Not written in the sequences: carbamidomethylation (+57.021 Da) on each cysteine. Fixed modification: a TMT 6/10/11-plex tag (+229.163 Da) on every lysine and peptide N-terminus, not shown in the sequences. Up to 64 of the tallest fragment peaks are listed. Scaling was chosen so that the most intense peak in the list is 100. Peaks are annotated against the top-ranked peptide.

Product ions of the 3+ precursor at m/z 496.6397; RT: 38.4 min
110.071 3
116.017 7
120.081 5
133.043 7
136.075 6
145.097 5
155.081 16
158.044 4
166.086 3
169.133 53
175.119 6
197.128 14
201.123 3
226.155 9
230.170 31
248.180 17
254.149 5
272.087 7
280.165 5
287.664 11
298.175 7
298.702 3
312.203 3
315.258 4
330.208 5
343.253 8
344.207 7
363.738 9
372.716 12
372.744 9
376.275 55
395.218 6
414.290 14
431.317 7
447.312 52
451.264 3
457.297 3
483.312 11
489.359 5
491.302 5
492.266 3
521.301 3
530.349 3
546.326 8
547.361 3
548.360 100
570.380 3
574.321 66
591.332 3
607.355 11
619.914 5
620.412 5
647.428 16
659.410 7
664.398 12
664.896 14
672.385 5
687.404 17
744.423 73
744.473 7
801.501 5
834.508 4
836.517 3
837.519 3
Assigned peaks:
548.360 y3
744.423 b5
574.321 b3
376.275 y1
169.133 int(PV-CO)
447.312 y2
230.170 intact tag
687.404 b4
155.081 int(GP)
647.428 y4
414.290 b2
197.128 int(PV)
372.744 y5++
363.738 y5-H2O++
343.253 b1
546.326 a3
659.410 a4
744.473 y5
298.175 int(PVT)
133.043 C(cam) immonium
801.501 y6
280.165 int(PVT-H2O)
254.149 int(GPV)
315.258 a1
201.123 int(VT)
530.349 y3-H2O
Proposed sequence: LACIGPVTAK
Estimated probability: 0.99
PTMs: only the fixed ones
Formula: C61[13C]8H120N14[15N]2O17S
Intensity explained: 72%
Backbone bonds with an ion: 9 of 9
Source protein: uroporphyrinogen-III C-methyltransferase (cobA, A0ABX6NLR4)
Protein's organism: Oceanidesulfovibrio marinus
Observed mass: 1486.897 Da
Stretches of unproven order: none

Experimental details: The biological source of the sample is Oceanidesulfovibrio marinus. Sample conditions: run type: fraction series; strain: CS1; material: cells. Digestion enzyme: trypsin. The instrument in this experiment was Q Exactive Plus; ions were fragmented by HCD.